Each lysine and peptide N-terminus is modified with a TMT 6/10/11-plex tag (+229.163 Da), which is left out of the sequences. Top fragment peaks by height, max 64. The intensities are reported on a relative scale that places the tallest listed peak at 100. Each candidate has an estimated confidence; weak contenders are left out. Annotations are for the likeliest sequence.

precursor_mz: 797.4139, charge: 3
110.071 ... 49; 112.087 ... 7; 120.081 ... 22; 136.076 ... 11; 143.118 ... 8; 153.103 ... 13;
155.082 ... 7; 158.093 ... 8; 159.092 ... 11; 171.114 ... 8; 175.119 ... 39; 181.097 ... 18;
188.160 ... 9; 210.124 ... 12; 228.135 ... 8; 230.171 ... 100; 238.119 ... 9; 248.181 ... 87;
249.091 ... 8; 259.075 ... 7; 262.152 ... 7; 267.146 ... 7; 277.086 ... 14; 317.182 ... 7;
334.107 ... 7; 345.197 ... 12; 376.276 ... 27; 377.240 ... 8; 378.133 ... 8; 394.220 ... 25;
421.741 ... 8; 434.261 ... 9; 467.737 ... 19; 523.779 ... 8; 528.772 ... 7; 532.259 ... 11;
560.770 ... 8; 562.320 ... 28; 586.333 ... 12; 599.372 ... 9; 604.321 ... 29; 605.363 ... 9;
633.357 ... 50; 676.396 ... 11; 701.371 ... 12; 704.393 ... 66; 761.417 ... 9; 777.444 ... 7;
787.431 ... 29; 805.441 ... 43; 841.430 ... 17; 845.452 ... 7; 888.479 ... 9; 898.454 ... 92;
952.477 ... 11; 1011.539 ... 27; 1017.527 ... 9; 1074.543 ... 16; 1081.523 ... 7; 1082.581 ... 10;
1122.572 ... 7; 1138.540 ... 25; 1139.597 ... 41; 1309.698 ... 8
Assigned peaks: 175.119 [y1 +R]; 604.321 [y5]; 701.371 [y6 +P]; 841.430 [y8 +GT[Dehydrated]]; 898.454 [y9 +G]; 1011.539 [y10 +I]; 1082.581 [y11 +A]; 1139.597 [y12 +G]; 1309.698 [y14 +GI]; 377.240 [b1 +F]; 434.261 [b2 +G]; 562.320 [b3 +Q]; 633.357 [b4 +A]; 704.393 [b5 +A]; 805.441 [b6 +T]; 952.477 [b7 +M[Oxidation]]; 1081.523 [b8 +E]; 1138.540 [b9 +G]; 158.093 [y1-NH3]; 1122.572 [y12-NH3]; 787.431 [b6-H2O]; 888.479 [b7-CH4SO]; 1017.527 [b8-CH4SO]; 1074.543 [b9-CH4SO]; 605.363 [a4]; 676.396 [a5]; 777.444 [a6]; 143.118 [GI-CO internal]; 153.103 [T[Dehydrated]P-CO internal]; 171.114 [GI internal]; 181.097 [T[Dehydrated]P internal]; 228.135 [GIG internal]; 238.119 [GT[Dehydrated]P internal]; 249.091 [TM[Oxidation] internal]; 259.075 [M[Oxidation]E-H2O internal]; 277.086 [M[Oxidation]E internal]; 334.107 [M[Oxidation]EG internal]; 378.133 [TM[Oxidation]E internal]; 112.087 [imm R-NH3]; 120.081 [imm F]; 230.171 [intact tag]
Likeliest peptide: FGQAATM[Oxidation]EGIGAIGGT[Dehydrated]PPAFNR (very likely)
Mods: oxidation on M7 and dehydration on T16; Theoretical neutral mass: 2389.2052 Da; Precursor mass error: +6.2 ppm; Intensity explained: 70%; Backbone bonds with an ion: 17 of 21; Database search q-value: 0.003; Neutral mass: 2389.220 Da; Residues the ladder does not order: G15-T16, P18-N21

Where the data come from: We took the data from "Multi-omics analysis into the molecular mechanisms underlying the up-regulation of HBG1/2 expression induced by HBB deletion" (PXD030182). Sample from Homo sapiens. Sample details: strain: HUDEP2; material: cells; mixed conditions: wild type and HBB knockout. Digestion enzyme: trypsin. Mass spectrometer: LTQ Orbitrap. Fragmentation method: HCD.